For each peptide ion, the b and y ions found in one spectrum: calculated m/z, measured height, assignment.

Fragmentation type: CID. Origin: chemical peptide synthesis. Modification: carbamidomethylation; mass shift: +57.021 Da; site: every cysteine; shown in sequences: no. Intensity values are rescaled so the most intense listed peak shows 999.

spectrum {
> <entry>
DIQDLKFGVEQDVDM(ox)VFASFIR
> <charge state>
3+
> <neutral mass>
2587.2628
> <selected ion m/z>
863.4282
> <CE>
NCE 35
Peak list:
1602.7646[30] "b14"
1487.7377[50] "b13"
1388.6692[70] "b12"
1315.6351[90] "y11"
1273.6423[60] "b11"
1237.1252[60] "y21^2"
1207.5829[549] "b21^2"
1200.6082[90] "y10"
1180.5833[130] "y20^2"
1151.0408[250] "b20^2"
1145.5837[160] "b10"
1116.5540[170] "y19^2"
1101.5398[490] "y9"
1077.5066[480] "b19^2"
1059.0404[80] "y18^2"
1033.9906[260] "b18^2"
1016.5411[240] "b9"
1002.4984[190] "y17^2"
998.4720[350] "b17^2"
986.5128[220] "y8"
938.4509[230] "y16^2"
924.9379[549] "b16^2"
917.4727[90] "b8"
875.4036[120] "b15^2"
839.4774[280] "y7"
836.4060[200] "y14^2"
801.8859[110] "b14^2"
786.8718[90] "y13^2"
744.3724[110] "b13^2"
740.4090[999] "y6"
722.3505[150] "y12^2"
713.3828[200] "b6"
694.8383[290] "b12^2"
658.3212[80] "y11^2"
637.3248[110] "b11^2"
600.8077[70] "y10^2"
593.3406[500] "y5"
585.2878[390] "b5"
573.2955[50] "b10^2"
551.2735[120] "y9^2"
522.3035[659] "y4"
508.7742[30] "b9^2"
493.7600[30] "y8^2"
472.2038[160] "b4"
459.2400[20] "b8^2"
435.2714[420] "y3"
430.7292[70] "b7^2"
420.2423[20] "y7^2"
357.1768[70] "b3"
288.2030[80] "y2"
261.6554[20] "y4^2"
}

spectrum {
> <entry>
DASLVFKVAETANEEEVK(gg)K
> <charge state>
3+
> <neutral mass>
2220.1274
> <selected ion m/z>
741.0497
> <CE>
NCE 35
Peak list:
1475.7377[20] "b14"
1460.7228[20] "y12"
1346.6951[20] "b13"
1290.6172[30] "y10"
1232.6521[100] "b12"
1161.5746[120] "y9"
1060.5674[350] "b10"
1053.5575[120] "y18^2"
1038.0182[210] "b18^2"
1018.0389[250] "y17^2"
989.4898[619] "y7"
974.5229[370] "y16^2"
931.5247[300] "b9"
917.9809[290] "y15^2"
916.9493[140] "b17^2"
875.4469[300] "y6"
868.4467[999] "y14^2"
867.4150[120] "b16^2"
860.4876[509] "b8"
802.8937[60] "b15^2"
794.9125[210] "y13^2"
761.4192[60] "b7"
746.4043[150] "y5"
730.8650[110] "y12^2"
681.3308[120] "y11^2"
673.8512[220] "b13^2"
645.8123[130] "y10^2"
633.3243[180] "b6"
617.3617[430] "y4"
616.8297[110] "b12^2"
581.2910[360] "y9^2"
530.7873[160] "b10^2"
495.2485[140] "y7^2"
488.3191[320] "y3"
486.2558[290] "b5"
466.2660[50] "b9^2"
438.2271[60] "y6^2"
430.7475[40] "b8^2"
389.2507[230] "y2"
387.1874[120] "b4"
381.2133[20] "b7^2"
373.7058[50] "y5^2"
309.1845[20] "y4^2"
274.1034[120] "b3"
244.6632[30] "y3^2"
}

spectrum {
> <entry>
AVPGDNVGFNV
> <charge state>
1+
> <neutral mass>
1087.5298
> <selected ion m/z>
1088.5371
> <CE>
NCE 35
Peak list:
971.4581[40] "b10"
918.4316[999] "y9"
857.4152[50] "b9"
653.3253[30] "b7"
649.3304[20] "y6"
}

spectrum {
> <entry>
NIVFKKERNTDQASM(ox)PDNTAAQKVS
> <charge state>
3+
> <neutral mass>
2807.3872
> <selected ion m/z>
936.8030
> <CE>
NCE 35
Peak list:
1463.6794[61] "y14"
1347.6794[31] "y24^2"
1345.7223[92] "b11"
1335.6208[31] "y13"
1302.6454[61] "b23^2"
1291.1373[138] "y23^2"
1264.5837[61] "y12"
1241.6031[184] "y22^2"
1238.5979[723] "b22^2"
1230.6953[154] "b10"
1177.5518[31] "y11"
1174.5686[307] "b21^2"
1168.0690[108] "y21^2"
1139.0500[200] "b20^2"
1129.6477[31] "b9"
1104.0215[169] "y20^2"
1103.5315[46] "b19^2"
1053.0077[46] "b18^2"
1039.9740[77] "y19^2"
1030.5164[384] "y10"
1015.6047[15] "b8"
995.9862[307] "b17^2"
975.4527[61] "y18^2"
889.9464[999] "b15^2"
859.5036[92] "b7"
840.3807[31] "y16^2"
818.4366[200] "y8"
816.4286[154] "b14^2"
789.8569[61] "y15^2"
772.9126[277] "b13^2"
737.3940[61] "b12^2"
732.3434[31] "y14^2"
730.4610[46] "b6"
704.3937[15] "y7"
673.3647[600] "b11^2"
615.8513[15] "b10^2"
603.3461[31] "y6"
565.3275[15] "b9^2"
532.3090[31] "y5"
474.2711[31] "b4"
461.2718[15] "y4"
333.2133[15] "y3"
327.2027[61] "b3"
}

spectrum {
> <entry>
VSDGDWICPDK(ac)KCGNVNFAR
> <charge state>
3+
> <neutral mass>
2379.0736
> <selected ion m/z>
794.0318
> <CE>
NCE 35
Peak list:
1315.5624[20] "b11"
1235.6313[30] "y10"
1145.4568[70] "b10"
1141.0099[240] "y19^2"
1103.4883[30] "b19^2"
1097.4939[609] "y18^2"
1067.9697[30] "b18^2"
1065.5259[30] "y9"
1039.9803[90] "y17^2"
1030.4298[30] "b9"
994.4355[10] "b17^2"
953.9562[649] "y15^2"
937.4308[230] "y8"
933.3771[140] "b8"
887.8798[30] "b15^2"
860.9165[839] "y14^2"
830.8583[20] "b14^2"
804.3745[839] "y13^2"
777.4002[190] "y7"
773.3464[320] "b7"
724.3592[999] "y12^2"
722.3323[30] "b12^2"
720.3787[60] "y6"
675.8328[80] "y11^2"
660.2624[120] "b6"
658.2848[20] "b11^2"
618.3193[410] "y10^2"
606.3358[60] "y5"
533.2665[120] "y9^2"
507.2674[90] "y4"
474.1831[100] "b5"
469.2191[20] "y8^2"
393.2245[20] "y3"
359.1561[30] "b4"
302.1347[10] "b3"
246.1561[10] "y2"
}

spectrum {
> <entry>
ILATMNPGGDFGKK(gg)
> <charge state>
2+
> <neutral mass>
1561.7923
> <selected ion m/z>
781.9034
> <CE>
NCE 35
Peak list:
1336.6315[60] "y12"
1302.6511[80] "b13"
1265.5942[80] "y11"
1174.5562[20] "b12"
1164.5466[120] "y10"
1117.5347[40] "b11"
1033.5061[430] "y9"
970.4662[90] "b10"
919.4632[999] "y8"
855.4393[10] "b9"
822.4105[80] "y7"
798.4178[10] "b8"
765.3890[140] "y6"
741.3964[80] "b7"
725.3614[430] "y13^2"
708.3675[90] "y5"
668.8193[310] "y12^2"
651.8292[10] "b13^2"
644.3436[160] "b6"
633.3008[180] "y11^2"
593.3406[230] "y4"
582.7770[40] "y10^2"
530.3007[80] "b5"
517.2567[50] "y9^2"
460.2352[30] "y8^2"
446.2722[90] "y3"
399.2602[60] "b4"
389.2507[60] "y2"
298.2125[20] "b3"
261.1557[80] "y1"
227.1754[10] "b2"
}

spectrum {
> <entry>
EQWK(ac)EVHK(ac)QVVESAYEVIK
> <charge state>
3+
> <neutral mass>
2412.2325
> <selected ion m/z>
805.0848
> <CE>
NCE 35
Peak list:
1434.7838[10] "y12"
1376.6957[20] "b10"
1277.6273[20] "b9"
1264.6783[20] "y11"
1149.5687[10] "b8"
1136.6198[280] "y10"
1134.0708[130] "b18^2"
1078.5730[689] "y17^2"
1077.5287[150] "b17^2"
1037.5514[939] "y9"
1027.9945[20] "b16^2"
985.5333[400] "y16^2"
979.4632[30] "b7"
963.4733[40] "b15^2"
938.4829[999] "y8"
900.4805[519] "y15^2"
881.9416[50] "b14^2"
846.4230[80] "b13^2"
842.4043[70] "b6"
835.9592[290] "y14^2"
809.4404[100] "y7"
786.4250[569] "y13^2"
743.3359[50] "b5"
738.3857[360] "b11^2"
722.4083[280] "y6"
717.8956[40] "y12^2"
688.8515[410] "b10^2"
651.3712[370] "y5"
639.3173[180] "b9^2"
632.8428[30] "y11^2"
614.2933[30] "b4"
575.2880[230] "b8^2"
568.8135[30] "y10^2"
519.2793[110] "y9^2"
490.2352[10] "b7^2"
488.3079[80] "y4"
444.1878[60] "b3"
359.2653[30] "y3"
260.1969[40] "y2"
258.1085[20] "b2"
}

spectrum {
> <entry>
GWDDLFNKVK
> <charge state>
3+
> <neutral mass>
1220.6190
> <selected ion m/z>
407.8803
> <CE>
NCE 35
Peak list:
748.4716[30] "y6"
734.3144[20] "b6"
635.3875[140] "y5"
587.2460[140] "b5"
582.8060[30] "y9^2"
538.2640[20] "b9^2"
489.7664[999] "y8^2"
488.3191[330] "y4"
474.1619[90] "b4"
432.2529[90] "y7^2"
374.7394[100] "y6^2"
359.1350[30] "b3"
318.1974[110] "y5^2"
246.1812[150] "y2"
244.6632[50] "y4^2"
244.1080[370] "b2"
147.1128[40] "y1"
}

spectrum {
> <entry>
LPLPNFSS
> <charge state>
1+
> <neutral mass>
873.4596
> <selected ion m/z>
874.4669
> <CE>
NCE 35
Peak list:
769.4243[150] "b7"
761.3828[140] "y7"
682.3923[210] "b6"
664.3301[290] "y6"
551.2460[999] "y5"
535.3239[60] "b5"
454.1932[10] "y4"
}

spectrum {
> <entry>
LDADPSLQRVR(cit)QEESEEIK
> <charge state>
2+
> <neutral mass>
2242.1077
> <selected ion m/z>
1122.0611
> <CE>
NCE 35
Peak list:
1983.9254[10] "b17"
1638.8082[20] "b14"
1509.7656[10] "b13"
1247.6113[10] "y10"
1148.5430[10] "y9"
1049.0084[40] "b18^2"
1008.0056[210] "y17^2"
992.4664[30] "b17^2"
991.4578[20] "y8"
972.4871[10] "y16^2"
914.9736[999] "y15^2"
840.4098[10] "b8"
734.3567[30] "y6"
712.3512[10] "b7"
605.3141[30] "y5"
}

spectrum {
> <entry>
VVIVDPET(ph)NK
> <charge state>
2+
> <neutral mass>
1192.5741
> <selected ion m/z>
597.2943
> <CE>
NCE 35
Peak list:
1094.5129[10] "y9"
1047.4758[10] "b9"
995.4445[699] "y8"
882.3605[589] "y7"
783.2921[939] "y6"
752.4189[30] "b7"
668.2651[390] "y5"
571.2123[40] "y4"
547.7601[330] "y9^2"
526.3235[250] "b5"
498.2259[999] "y8^2"
442.1697[20] "y3"
441.6839[10] "y7^2"
411.2966[320] "b4"
312.2282[450] "b3"
261.1557[20] "y2"
199.1441[280] "b2"
}

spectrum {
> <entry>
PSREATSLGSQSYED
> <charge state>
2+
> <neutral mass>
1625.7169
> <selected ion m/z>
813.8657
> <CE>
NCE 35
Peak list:
1529.6714[20] "y14"
1442.6394[20] "y13"
1364.6440[110] "b13"
1286.5383[20] "y12"
1201.5808[220] "b12"
1157.4957[30] "y11"
1114.5487[500] "b11"
1086.4586[120] "y10"
986.4902[260] "b10"
985.4109[180] "y9"
899.4581[330] "b9"
898.3788[140] "y8"
842.4366[769] "b8"
785.2948[220] "y7"
765.3394[40] "y14^2"
747.3470[999] "b14^2"
729.3526[320] "b7"
728.2733[70] "y6"
682.8257[150] "b13^2"
642.3206[310] "b6"
641.2413[90] "y5"
601.2940[120] "b12^2"
557.7780[60] "b11^2"
541.2729[210] "b5"
513.1827[100] "y4"
470.2358[90] "b4"
426.1507[70] "y3"
341.1932[50] "b3"
263.0874[30] "y2"
}

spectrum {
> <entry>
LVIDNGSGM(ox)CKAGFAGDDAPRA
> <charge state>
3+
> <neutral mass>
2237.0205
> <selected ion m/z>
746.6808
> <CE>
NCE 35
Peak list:
1063.4547[40] "b10"
1047.4854[40] "y11"
1013.4413[999] "y20^2"
976.4483[100] "y10"
956.8992[539] "y19^2"
948.4167[130] "b19^2"
919.4268[60] "y9"
912.8982[40] "b18^2"
903.4241[30] "b9"
899.3858[300] "y18^2"
855.3847[60] "b17^2"
842.3643[250] "y17^2"
813.8536[100] "y16^2"
797.8713[40] "b16^2"
772.3584[240] "y8"
770.3376[160] "y15^2"
769.3605[100] "b15^2"
733.8420[30] "b14^2"
701.3213[390] "y7"
699.3672[30] "b7"
668.3091[80] "y13^2"
660.3077[40] "b13^2"
644.2998[60] "y6"
631.7970[70] "b12^2"
612.3351[10] "b6"
596.2784[10] "b11^2"
588.2938[30] "y12^2"
555.3137[20] "b5"
529.2729[80] "y5"
488.7278[10] "y10^2"
460.2170[20] "y9^2"
441.2708[30] "b4"
414.2459[90] "y4"
343.2088[60] "y3"
326.2438[20] "b3"
213.1598[20] "b2"
}